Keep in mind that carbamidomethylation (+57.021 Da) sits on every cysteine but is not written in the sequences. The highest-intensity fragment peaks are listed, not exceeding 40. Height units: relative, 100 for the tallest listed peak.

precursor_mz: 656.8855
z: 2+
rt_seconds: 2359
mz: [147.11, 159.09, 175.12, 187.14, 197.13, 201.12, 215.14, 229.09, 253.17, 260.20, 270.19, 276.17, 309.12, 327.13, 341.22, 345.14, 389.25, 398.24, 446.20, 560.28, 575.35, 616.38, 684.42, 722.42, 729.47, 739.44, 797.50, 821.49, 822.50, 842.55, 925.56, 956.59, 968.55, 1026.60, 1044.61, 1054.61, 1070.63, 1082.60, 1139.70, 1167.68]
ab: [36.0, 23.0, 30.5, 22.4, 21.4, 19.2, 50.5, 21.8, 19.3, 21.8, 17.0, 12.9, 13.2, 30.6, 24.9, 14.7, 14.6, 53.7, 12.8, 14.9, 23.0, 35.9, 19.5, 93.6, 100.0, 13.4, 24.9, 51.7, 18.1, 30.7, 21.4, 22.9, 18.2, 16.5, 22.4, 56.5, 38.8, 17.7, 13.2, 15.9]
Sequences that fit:
1. EINNILNIITR: 0.99
Formula: C57H101N17O18
Monoisotopic mass: 1311.7510 Da
Precursor mass error: +4.1 ppm
Matched intensity: 32%
Backbone bonds with an ion: 8 of 10
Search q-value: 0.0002
Fragment ions:
  175.12 y1
  276.17 y2
  389.25 y3
  616.38 y5
  729.47 y6
  842.55 y7
  956.59 y8
  1070.63 y9
  215.14 a2
  341.22 internal NIL
Probably mixed in: ETNFVFSSLLR/2 at m/z 656.85, with b3 345.14, y5 575.35, y6 722.42, y7 821.49, y8 968.55, y9 1082.60

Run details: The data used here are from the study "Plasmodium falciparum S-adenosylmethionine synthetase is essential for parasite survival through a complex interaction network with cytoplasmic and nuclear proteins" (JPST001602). Conditions of this sample: organism: Plasmodium falciparum; strain: NF54; extract: streptavidin pull-down of biotinylated proteins; method: nanoLC-MS/MS Orbitrap Exploris 480 DDA positive mode. Proteolysis was carried out with trypsin. These are HCD spectra.